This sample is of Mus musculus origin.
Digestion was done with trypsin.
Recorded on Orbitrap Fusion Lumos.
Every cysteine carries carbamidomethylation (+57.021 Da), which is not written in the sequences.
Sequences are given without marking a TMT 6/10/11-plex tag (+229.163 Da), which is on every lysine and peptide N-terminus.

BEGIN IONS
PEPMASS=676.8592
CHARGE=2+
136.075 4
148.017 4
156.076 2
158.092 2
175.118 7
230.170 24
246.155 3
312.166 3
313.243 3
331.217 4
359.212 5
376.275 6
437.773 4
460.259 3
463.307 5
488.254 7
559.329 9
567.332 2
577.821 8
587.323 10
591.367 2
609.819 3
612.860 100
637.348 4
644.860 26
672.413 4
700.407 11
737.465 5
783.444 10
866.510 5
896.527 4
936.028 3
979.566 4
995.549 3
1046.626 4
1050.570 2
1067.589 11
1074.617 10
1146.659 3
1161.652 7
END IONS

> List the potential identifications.
EEVLM[Oxidation]LM[Oxidation]AR (prob. 0.99)

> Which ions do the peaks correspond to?
y1 (175.118), y2 (246.155), b1 (359.212), b2 (488.254), b3 (587.323), b4 (700.407), y1-NH3 (158.092), b5-CH4SO (783.444), b6-CH4SO (896.527), a1 (331.217), a2 (460.259), a3 (559.329), a4 (672.413), precursor-CH4SO++ (644.860), whole tag (230.170)

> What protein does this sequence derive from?
Small ribosomal subunit protein mS39 (Ptcd3, Q14C51), residues 529 to 537.

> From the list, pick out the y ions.
y1 and y2.